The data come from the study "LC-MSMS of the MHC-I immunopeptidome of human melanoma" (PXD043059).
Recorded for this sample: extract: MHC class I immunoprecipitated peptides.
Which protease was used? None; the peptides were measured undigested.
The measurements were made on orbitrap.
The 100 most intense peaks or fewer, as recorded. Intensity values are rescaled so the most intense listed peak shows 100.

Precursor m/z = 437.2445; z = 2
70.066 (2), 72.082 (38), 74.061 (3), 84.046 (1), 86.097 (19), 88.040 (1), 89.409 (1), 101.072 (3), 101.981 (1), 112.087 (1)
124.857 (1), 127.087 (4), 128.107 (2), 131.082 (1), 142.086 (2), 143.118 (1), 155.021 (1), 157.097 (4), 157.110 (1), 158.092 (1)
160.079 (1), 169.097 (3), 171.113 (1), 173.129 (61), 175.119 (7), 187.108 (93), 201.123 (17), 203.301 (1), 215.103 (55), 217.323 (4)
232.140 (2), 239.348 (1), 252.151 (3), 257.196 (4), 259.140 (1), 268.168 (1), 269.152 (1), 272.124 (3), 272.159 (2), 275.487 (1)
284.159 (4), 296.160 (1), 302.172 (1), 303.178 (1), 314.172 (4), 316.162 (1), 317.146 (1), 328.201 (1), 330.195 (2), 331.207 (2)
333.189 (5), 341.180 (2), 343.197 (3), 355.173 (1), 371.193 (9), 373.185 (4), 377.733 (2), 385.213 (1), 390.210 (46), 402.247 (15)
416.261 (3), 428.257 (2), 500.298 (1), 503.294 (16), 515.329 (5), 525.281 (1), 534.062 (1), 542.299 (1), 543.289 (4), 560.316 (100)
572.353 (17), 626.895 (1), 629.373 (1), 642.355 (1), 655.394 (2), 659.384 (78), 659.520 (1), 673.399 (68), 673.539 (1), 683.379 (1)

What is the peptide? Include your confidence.
DVVGIGGTR (0.99)

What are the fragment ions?
imm. V (72.08), imm. T (74.06), imm. L/I (86.10), a1 (88.04), imm. R-NH3 (112.09), internal GI-CO (143.12), internal VG (157.10), y1-H2O (157.11), y1-NH3 (158.09), internal GI (171.11), y1 (175.12), a2 (187.11), b2 (215.10), y5++ (252.15), y2-NH3 (259.14), b3-H2O (296.16), b3 (314.17), y3-NH3 (316.16), y7++ (330.20), y3 (333.19), a4 (343.20), b4 (371.19), y4-NH3 (373.19), y4 (390.21), y5 (503.29), y6-NH3 (543.29), y6 (560.32), y7-NH3 (642.36), y7 (659.38)

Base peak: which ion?
m/z 560.316 = y6; the last 6 residues (GIGGTR), charge 1+.